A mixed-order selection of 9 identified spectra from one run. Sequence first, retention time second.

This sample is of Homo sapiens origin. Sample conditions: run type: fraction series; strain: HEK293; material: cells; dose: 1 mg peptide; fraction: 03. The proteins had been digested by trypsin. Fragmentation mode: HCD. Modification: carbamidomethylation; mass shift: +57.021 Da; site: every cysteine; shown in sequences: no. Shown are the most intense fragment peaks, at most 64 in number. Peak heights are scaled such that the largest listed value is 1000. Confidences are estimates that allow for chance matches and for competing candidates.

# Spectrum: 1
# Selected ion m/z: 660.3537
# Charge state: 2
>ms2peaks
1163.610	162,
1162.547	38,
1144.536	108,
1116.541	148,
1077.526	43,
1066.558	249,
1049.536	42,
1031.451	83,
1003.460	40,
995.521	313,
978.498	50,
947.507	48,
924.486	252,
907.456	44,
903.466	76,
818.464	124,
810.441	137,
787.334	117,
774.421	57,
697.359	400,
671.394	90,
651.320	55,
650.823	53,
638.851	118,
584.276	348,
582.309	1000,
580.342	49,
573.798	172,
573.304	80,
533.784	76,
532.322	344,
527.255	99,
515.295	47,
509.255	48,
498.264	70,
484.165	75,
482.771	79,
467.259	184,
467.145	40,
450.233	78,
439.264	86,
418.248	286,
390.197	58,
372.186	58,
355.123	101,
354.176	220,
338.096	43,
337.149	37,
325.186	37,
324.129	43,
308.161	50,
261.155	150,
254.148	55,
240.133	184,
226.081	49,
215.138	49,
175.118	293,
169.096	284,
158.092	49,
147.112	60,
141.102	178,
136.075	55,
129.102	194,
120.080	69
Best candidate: (carb)-IPAANILGHENK [99%]
Peak identities: 129.102 -> a1 | 141.102 -> internal PA-CO | 147.112 -> y1 | 169.096 -> internal PA | 240.133 -> internal PAA | 254.148 -> b2 | 261.155 -> y2 | 324.129 -> internal GHE | 325.186 -> b3 | 354.176 -> internal PAAN | 372.186 -> y3-H2O | 390.197 -> y3 | 467.259 -> internal PAANI | 498.264 -> y9++ | 527.255 -> y4 | 533.784 -> y10++ | 573.304 -> y11-H2O++ | 573.798 -> y11-NH3++ | 580.342 -> internal PAANIL | 582.309 -> y11++ | 584.276 -> y5 | 697.359 -> y6 | 810.441 -> y7 | 907.456 -> y8-NH3 | 924.486 -> y8 | 978.498 -> y9-NH3 | 995.521 -> y9 | 1049.536 -> y10-NH3 | 1066.558 -> y10 | 1163.610 -> y11
RT (min): 49.7

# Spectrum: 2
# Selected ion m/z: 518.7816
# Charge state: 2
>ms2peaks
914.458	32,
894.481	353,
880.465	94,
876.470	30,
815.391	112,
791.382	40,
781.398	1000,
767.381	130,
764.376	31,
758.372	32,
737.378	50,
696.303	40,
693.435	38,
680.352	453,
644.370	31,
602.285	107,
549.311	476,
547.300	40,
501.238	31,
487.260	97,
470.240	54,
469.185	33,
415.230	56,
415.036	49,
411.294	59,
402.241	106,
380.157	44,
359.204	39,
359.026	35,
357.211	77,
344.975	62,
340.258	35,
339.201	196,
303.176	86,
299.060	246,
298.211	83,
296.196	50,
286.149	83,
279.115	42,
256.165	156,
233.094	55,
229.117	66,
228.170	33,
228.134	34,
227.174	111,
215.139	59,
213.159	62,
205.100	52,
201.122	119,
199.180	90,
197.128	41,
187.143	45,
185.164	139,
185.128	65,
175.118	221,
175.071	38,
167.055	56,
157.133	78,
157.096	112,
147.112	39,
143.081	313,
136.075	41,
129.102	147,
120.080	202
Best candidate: (carb)-VITMFVQR [99%]
Peak identities: 120.080 -> immonium F | 143.081 -> b1 | 175.118 -> y1 | 187.143 -> internal IT-CO | 197.128 -> internal IT-H2O | 205.100 -> internal TM-CO | 215.139 -> internal IT | 228.134 -> internal VQ | 228.170 -> a2 | 233.094 -> internal TM | 256.165 -> b2 | 279.115 -> internal MF | 286.149 -> y2-NH3 | 303.176 -> y2 | 339.201 -> b3-H2O | 357.211 -> b3 | 402.241 -> y3 | 470.240 -> b4-H2O | 549.311 -> y4 | 680.352 -> y5 | 764.376 -> y6-NH3 | 781.398 -> y6 | 876.470 -> y7-H2O | 894.481 -> y7
RT (min): 123.8

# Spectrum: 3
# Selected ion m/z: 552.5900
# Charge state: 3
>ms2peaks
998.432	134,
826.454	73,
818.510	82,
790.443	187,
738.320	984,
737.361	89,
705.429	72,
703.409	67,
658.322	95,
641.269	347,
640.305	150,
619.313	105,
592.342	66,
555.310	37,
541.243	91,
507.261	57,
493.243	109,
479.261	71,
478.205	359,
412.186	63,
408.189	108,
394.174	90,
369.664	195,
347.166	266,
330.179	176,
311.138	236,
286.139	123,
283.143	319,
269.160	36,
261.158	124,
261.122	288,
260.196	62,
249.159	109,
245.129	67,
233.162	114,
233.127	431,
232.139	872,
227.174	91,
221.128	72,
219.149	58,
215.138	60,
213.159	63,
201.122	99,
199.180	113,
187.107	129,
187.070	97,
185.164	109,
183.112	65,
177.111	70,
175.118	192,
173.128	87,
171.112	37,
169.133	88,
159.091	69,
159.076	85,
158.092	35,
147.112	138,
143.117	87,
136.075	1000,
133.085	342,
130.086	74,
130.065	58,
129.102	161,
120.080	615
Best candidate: YFVTFPYPYMN(deam)GR [98%]
Peak identities: 120.080 -> immonium F | 136.075 -> immonium Y | 158.092 -> y1-NH3 | 173.128 -> internal VT-CO | 175.118 -> y1 | 183.112 -> internal VT-H2O | 201.122 -> internal VT | 232.139 -> y2 | 233.127 -> internal PY-CO | 245.129 -> internal FP | 261.122 -> internal PY | 283.143 -> a2 | 311.138 -> b2 | 347.166 -> y3 | 369.664 -> y6++ | 408.189 -> internal FPY | 478.205 -> y4 | 493.243 -> b4-H2O | 640.305 -> b5-H2O | 641.269 -> y5 | 658.322 -> b5 | 737.361 -> b6-H2O | 738.320 -> y6 | 998.432 -> y8
RT (min): 105.5

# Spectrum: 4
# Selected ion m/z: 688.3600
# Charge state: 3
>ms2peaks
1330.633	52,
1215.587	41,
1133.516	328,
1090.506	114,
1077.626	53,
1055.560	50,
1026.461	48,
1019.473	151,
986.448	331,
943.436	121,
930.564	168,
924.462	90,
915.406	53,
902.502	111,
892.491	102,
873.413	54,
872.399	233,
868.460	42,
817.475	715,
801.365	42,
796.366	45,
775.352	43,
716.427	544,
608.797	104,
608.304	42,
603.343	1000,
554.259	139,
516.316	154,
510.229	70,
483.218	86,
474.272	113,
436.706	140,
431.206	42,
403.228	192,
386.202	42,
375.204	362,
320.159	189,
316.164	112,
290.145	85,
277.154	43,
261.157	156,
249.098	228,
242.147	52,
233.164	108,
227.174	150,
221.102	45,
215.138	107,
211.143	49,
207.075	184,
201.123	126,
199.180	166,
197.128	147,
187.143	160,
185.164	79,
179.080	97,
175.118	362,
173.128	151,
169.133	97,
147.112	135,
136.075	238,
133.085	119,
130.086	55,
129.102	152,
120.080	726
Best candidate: (carb)-APFAAHGYGAFLTLSILDR [99%]
Peak identities: 120.080 -> immonium F | 136.075 -> immonium Y | 173.128 -> internal LS-CO | 175.118 -> y1 | 187.143 -> internal LT-CO | 197.128 -> internal LT-H2O | 199.180 -> internal IL-CO | 201.123 -> internal LS | 215.138 -> internal LT | 227.174 -> internal IL | 233.164 -> internal FL-CO | 261.157 -> internal FL | 290.145 -> y2 | 316.164 -> internal PFA | 386.202 -> y3-NH3 | 403.228 -> y3 | 516.316 -> y4 | 603.343 -> y5 | 716.427 -> y6 | 817.475 -> y7 | 915.406 -> b9 | 930.564 -> y8 | 986.448 -> b10 | 1077.626 -> y9 | 1133.516 -> b11
RT (min): 159.4

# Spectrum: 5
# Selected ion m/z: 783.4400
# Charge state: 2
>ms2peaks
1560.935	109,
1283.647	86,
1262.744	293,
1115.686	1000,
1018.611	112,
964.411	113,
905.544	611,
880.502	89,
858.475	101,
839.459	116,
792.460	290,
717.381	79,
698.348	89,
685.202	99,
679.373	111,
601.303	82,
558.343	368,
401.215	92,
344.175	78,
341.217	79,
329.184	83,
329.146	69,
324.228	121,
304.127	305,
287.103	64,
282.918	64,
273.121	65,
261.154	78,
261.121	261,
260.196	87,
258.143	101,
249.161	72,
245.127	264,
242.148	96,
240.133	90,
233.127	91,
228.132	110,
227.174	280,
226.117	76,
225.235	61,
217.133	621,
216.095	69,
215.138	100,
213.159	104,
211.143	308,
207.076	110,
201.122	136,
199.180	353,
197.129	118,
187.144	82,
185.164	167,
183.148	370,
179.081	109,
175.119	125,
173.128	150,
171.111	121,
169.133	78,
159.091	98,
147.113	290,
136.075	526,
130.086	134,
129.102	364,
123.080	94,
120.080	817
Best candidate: (carb)-YPFPILINSAFLK [99%]
Peak identities: 120.080 -> immonium F | 129.102 -> y1-H2O | 130.086 -> y1-NH3 | 136.075 -> immonium Y | 147.113 -> y1 | 179.081 -> a1 | 183.148 -> internal PI-CO | 199.180 -> internal IL-CO | 207.076 -> b1 | 211.143 -> internal PI | 217.133 -> internal PF-CO | 227.174 -> internal IL | 228.132 -> internal IN | 245.127 -> internal PF | 260.196 -> y2 | 304.127 -> b2 | 324.228 -> internal PIL | 341.217 -> internal LIN | 558.343 -> y10++ | 679.373 -> y6 | 792.460 -> y7 | 905.544 -> y8 | 1115.686 -> y10 | 1262.744 -> y11
RT (min): 186.2

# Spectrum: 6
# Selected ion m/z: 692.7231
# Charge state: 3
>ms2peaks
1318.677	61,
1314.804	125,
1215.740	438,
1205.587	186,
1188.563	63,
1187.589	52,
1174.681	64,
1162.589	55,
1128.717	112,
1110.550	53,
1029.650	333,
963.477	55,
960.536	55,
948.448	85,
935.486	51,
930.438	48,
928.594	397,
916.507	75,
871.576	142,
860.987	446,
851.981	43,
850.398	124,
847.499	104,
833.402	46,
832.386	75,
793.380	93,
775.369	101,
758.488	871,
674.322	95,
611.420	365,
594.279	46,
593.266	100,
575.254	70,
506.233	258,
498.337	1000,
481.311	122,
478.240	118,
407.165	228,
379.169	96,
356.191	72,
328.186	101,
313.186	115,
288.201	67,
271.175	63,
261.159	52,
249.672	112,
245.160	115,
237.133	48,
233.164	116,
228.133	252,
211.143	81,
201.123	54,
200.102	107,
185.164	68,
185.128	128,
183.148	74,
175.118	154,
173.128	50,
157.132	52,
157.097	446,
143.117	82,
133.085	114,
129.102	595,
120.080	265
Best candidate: (carb)-IAQPGDHVSVTGIFLPILR [99%]
Peak identities: 120.080 -> immonium F | 129.102 -> a1 | 157.097 -> b1 | 173.128 -> internal VT-CO | 175.118 -> y1 | 183.148 -> internal LP-CO | 200.102 -> internal AQ | 201.123 -> internal VT | 211.143 -> internal LP | 228.133 -> b2 | 233.164 -> internal IF-CO | 237.133 -> internal HV | 249.672 -> y4++ | 261.159 -> internal IF | 271.175 -> y2-NH3 | 288.201 -> y2 | 356.191 -> b3 | 407.165 -> internal PGDH | 481.311 -> y4-NH3 | 498.337 -> y4 | 506.233 -> internal PGDHV | 593.266 -> internal PGDHVS | 611.420 -> y5 | 758.488 -> y6 | 851.981 -> y16-H2O++ | 860.987 -> y16++ | 871.576 -> y7 | 916.507 -> y17-NH3++ | 928.594 -> y8 | 930.438 -> b9-H2O | 948.448 -> b9 | 960.536 -> y18++ | 1029.650 -> y9 | 1128.717 -> y10 | 1188.563 -> b12-NH3 | 1205.587 -> b12 | 1215.740 -> y11 | 1314.804 -> y12 | 1318.677 -> b13
RT (min): 150.4

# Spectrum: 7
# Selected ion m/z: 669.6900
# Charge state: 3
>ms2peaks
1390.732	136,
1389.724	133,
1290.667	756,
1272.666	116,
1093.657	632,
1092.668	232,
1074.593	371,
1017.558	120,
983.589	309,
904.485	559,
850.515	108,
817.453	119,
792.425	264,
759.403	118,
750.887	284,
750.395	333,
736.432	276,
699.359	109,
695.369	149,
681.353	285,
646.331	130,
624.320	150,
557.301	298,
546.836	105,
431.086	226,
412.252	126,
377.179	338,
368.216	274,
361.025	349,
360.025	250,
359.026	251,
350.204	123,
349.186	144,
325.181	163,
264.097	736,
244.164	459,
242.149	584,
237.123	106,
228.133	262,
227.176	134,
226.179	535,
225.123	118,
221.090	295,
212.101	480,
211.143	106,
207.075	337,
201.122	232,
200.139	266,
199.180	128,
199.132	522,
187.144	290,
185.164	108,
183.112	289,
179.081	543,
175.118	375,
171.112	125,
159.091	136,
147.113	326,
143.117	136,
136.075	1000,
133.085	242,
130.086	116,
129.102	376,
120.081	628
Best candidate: (carb)-YGLLQVSEGLSFLHSSVK [99%]
Peak identities: 120.081 -> immonium F | 129.102 -> y1-H2O | 130.086 -> y1-NH3 | 136.075 -> immonium Y | 143.117 -> internal GL-CO | 147.113 -> y1 | 171.112 -> internal GL | 179.081 -> a1 | 183.112 -> internal LS-H2O | 199.180 -> internal LL-CO | 200.139 -> internal QV-CO | 201.122 -> internal LS | 207.075 -> b1 | 227.176 -> internal LL | 228.133 -> internal QV | 242.149 -> internal LQ | 264.097 -> b2 | 349.186 -> a3 | 377.179 -> b3 | 412.252 -> internal GLLQ | 557.301 -> y5 | 695.369 -> y13++ | 750.395 -> y14-H2O++ | 750.887 -> y14-NH3++ | 759.403 -> y14++ | 817.453 -> y7 | 904.485 -> y8 | 1017.558 -> y9 | 1074.593 -> y10 | 1272.666 -> y12-H2O | 1290.667 -> y12 | 1389.724 -> y13 | 1390.732 -> y13 isotope
RT (min): 153.6

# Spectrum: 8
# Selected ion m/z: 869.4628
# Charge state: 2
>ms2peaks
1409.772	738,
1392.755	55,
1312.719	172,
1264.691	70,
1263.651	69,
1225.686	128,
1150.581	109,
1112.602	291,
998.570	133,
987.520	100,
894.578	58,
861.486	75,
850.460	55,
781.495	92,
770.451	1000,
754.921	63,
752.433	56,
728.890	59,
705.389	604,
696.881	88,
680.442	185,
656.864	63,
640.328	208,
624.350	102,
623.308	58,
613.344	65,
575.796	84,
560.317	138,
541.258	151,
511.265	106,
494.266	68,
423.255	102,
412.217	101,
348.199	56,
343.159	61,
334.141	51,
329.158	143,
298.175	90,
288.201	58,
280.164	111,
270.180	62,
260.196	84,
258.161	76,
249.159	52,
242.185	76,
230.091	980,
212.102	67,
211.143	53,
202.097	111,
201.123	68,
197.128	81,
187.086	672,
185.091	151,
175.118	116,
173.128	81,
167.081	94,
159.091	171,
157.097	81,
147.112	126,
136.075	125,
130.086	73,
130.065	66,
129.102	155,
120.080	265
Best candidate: (carb)-WVPSLNEVPLHYLK [99%]
Peak identities: 129.102 -> y1-H2O | 130.086 -> y1-NH3 | 136.075 -> immonium Y | 147.112 -> y1 | 157.097 -> internal PS-CO | 159.091 -> immonium W | 167.081 -> internal PS-H2O | 173.128 -> internal SL-CO | 185.091 -> internal PS | 197.128 -> internal VP | 201.123 -> internal SL | 202.097 -> a1 | 211.143 -> internal PL | 230.091 -> b1 | 242.185 -> y2-H2O | 260.196 -> y2 | 280.164 -> internal PSL-H2O | 298.175 -> internal PSL | 329.158 -> b2 | 343.159 -> internal NEV | 348.199 -> internal PLH | 412.217 -> internal PSLN | 423.255 -> y3 | 511.265 -> internal PLHY | 541.258 -> internal PSLNE | 560.317 -> y4 | 613.344 -> y10++ | 624.350 -> internal PLHYL | 640.328 -> internal PSLNEV | 656.864 -> y11++ | 696.881 -> y12-NH3++ | 705.389 -> y12++ | 754.921 -> y13++ | 770.451 -> y6 | 998.570 -> y8 | 1112.602 -> y9 | 1225.686 -> y10 | 1312.719 -> y11 | 1392.755 -> y12-NH3 | 1409.772 -> y12
RT (min): 128.8

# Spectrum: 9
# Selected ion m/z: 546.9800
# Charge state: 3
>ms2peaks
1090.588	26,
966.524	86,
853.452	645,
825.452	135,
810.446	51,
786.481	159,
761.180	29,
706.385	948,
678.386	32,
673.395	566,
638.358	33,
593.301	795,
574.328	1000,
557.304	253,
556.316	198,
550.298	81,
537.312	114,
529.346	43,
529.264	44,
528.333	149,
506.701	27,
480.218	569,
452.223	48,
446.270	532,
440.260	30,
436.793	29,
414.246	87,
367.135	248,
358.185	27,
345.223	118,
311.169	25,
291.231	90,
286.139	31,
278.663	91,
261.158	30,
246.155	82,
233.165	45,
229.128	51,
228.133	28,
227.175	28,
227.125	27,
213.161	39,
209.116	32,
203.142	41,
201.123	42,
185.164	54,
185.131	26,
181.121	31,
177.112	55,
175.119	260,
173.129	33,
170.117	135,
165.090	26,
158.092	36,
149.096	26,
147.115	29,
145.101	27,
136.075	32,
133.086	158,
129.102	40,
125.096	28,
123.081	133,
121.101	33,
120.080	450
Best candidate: (carb)-GEHLLLFLVQTVAR [99%]
Peak identities: 120.080 -> immonium F | 158.092 -> y1-NH3 | 173.129 -> internal TV-CO | 175.119 -> y1 | 185.164 -> internal LV-CO | 201.123 -> internal TV | 213.161 -> internal LV | 227.175 -> internal LL | 228.133 -> internal VQ | 229.128 -> y2-NH3 | 233.165 -> internal LF-CO | 246.155 -> y2 | 261.158 -> internal LF | 278.663 -> y5-H2O++ | 345.223 -> y3 | 367.135 -> b3 | 446.270 -> y4 | 452.223 -> a4 | 480.218 -> b4 | 556.316 -> y5-H2O | 557.304 -> y5-NH3 | 574.328 -> y5 | 593.301 -> b5 | 673.395 -> y6 | 678.386 -> a6 | 706.385 -> b6 | 786.481 -> y7 | 853.452 -> b7
RT (min): 190.4